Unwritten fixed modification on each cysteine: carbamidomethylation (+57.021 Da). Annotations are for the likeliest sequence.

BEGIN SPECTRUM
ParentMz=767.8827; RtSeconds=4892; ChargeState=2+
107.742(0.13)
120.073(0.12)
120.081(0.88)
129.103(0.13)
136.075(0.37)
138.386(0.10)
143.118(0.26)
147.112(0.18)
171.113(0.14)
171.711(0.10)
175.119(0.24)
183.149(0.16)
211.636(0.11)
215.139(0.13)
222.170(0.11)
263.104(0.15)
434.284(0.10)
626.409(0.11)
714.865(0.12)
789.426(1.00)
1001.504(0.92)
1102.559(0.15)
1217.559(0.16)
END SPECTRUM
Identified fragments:
175.119	y1 +R
789.426	y7
1001.504	y9 +PD
1102.559	y10 +T
171.113	b2 +GI
143.118	a2
263.104	internal FD
120.081	imm. F
Best hit: GIFDTPDPFAEVAR - fairly high, 90%
Modified residues: none; Calculated monoisotopic mass: 1533.7464 Da; Error: +2.9 ppm; Intensity explained: 64%; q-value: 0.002; Protein: mRNA decay factor PAT1 domain-containing protein (ASPBRDRAFT_190467, A0A1L9V007); Neutral mass: 1533.751 Da; Residues the ladder does not order: G1-I2, F3-D4, P6-D7, P8-A13

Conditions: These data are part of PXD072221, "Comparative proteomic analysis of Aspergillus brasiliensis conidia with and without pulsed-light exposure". Taxon: Aspergillus brasiliensis CBS 101740. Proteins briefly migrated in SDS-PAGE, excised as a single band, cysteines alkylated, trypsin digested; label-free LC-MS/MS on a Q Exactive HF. Experimental condition: strain: CBS 101740; material: conidia; treatment: untreated control; dose: 0 J/cm2. The protease here was trypsin. Note that the instrument was Q Exactive HF.